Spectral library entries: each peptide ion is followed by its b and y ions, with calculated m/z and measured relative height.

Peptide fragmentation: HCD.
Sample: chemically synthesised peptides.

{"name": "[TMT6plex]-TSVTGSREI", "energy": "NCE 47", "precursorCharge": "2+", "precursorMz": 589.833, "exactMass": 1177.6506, "Mz": [418.250, 517.318, 331.218, 618.366, 675.387, 762.419, 761.415, 848.447, 459.764, 662.347, 132.102, 561.299, 417.246, 524.285, 504.278], "rel": [100, 69, 47, 46, 41, 24, 19, 19, 18, 15, 14, 13, 11, 7, 6], "label": ["b2", "b3", "b1", "b4", "b5", "b6", "y7", "y8", "b7++", "y6", "y1", "y5", "y3", "b8++", "y4"]}

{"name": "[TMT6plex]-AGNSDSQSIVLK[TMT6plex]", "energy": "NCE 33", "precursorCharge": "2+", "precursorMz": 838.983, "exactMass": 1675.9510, "Mz": [376.276, 674.331, 489.360, 588.428, 1003.635, 301.207, 1188.606, 1089.537, 788.544, 976.453, 472.272, 889.421, 1301.690, 559.304, 701.512, 358.229, 761.363, 1376.758, 916.603, 1118.662, 1205.694, 1319.737], "rel": [100, 85, 70, 46, 38, 31, 28, 27, 23, 22, 19, 19, 16, 11, 11, 10, 10, 10, 6, 6, 5, 5], "label": ["y1", "b5", "y2", "y3", "y7", "b1", "b10", "b9", "y5", "b8", "b3", "b7", "b11", "b4", "y4", "b2", "b6", "y11", "y6", "y8", "y9", "y10"]}

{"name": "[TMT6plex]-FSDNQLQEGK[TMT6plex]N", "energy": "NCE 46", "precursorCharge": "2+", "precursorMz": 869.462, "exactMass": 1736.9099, "Mz": [579.298, 821.399, 693.341, 377.239, 547.340, 464.271, 580.317, 676.383, 934.483, 1062.542, 490.319, 804.441, 917.525, 1191.584], "rel": [100, 48, 46, 36, 29, 20, 15, 13, 12, 11, 10, 6, 6, 5], "label": ["b3", "b5", "b4", "b1", "y3", "b2", "y8++", "y4", "b6", "b7", "y2", "y5", "y6", "b8"]}

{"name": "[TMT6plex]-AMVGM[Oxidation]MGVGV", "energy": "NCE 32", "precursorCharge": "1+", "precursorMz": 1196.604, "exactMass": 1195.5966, "Mz": [432.248, 531.316, 588.338, 301.207, 923.435, 1022.503, 866.414, 1079.525, 735.373], "rel": [100, 90, 73, 44, 22, 19, 16, 7, 3], "label": ["b2", "b3", "b4", "b1", "b7", "b8", "b6", "b9", "b5"]}

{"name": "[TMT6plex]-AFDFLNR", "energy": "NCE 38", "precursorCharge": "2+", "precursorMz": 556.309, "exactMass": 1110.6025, "Mz": [563.303, 549.314, 175.119, 710.371, 301.207, 823.455, 448.276, 937.498, 811.410, 289.162, 402.246, 664.341], "rel": [100, 74, 56, 37, 21, 11, 9, 8, 7, 6, 4, 4], "label": ["b3", "y4", "y1", "b4", "b1", "b5", "b2", "b6", "y6", "y2", "y3", "y5"]}

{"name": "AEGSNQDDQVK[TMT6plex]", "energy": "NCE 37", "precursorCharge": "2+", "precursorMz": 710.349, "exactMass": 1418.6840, "Mz": [376.276, 475.344, 833.457, 603.403, 718.430, 201.087, 961.515, 1075.558, 258.108, 459.183, 1219.612], "rel": [100, 49, 41, 35, 26, 20, 10, 7, 6, 4, 4], "label": ["y1", "y2", "y5", "y3", "y4", "b2", "y6", "y7", "b3", "b5", "y9"]}

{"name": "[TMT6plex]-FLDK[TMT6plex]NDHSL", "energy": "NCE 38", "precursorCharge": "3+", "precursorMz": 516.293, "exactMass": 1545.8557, "Mz": [596.342, 110.071, 538.829, 481.807, 605.350, 219.134, 377.239, 490.323, 664.872, 132.102, 356.193, 471.764], "rel": [100, 42, 11, 9, 9, 6, 5, 4, 4, 3, 2, 1], "label": ["b6++", "imm H", "b5++", "b4++", "b3", "y2", "b1", "b2", "b7++", "y1", "y3", "y6++"]}

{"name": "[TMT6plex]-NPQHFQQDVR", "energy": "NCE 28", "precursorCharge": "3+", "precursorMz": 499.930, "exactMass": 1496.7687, "Mz": [353.695, 612.802, 569.324, 274.187, 792.400, 645.331, 427.230, 465.233, 491.259, 517.273, 706.383, 344.213, 175.119, 396.704, 555.288, 929.459, 577.789, 389.214, 662.336, 853.452, 323.169, 441.266], "rel": [100, 96, 74, 65, 53, 48, 45, 33, 32, 30, 22, 18, 17, 15, 10, 10, 9, 6, 6, 3, 2, 2], "label": ["b4++", "b8++", "b3", "y2", "y6", "y5", "b5++", "y7++", "b6++", "y4", "b4", "b1", "y1", "y6++", "b7++", "y7", "y9++", "y3", "b9++", "b5", "y5++", "b2"]}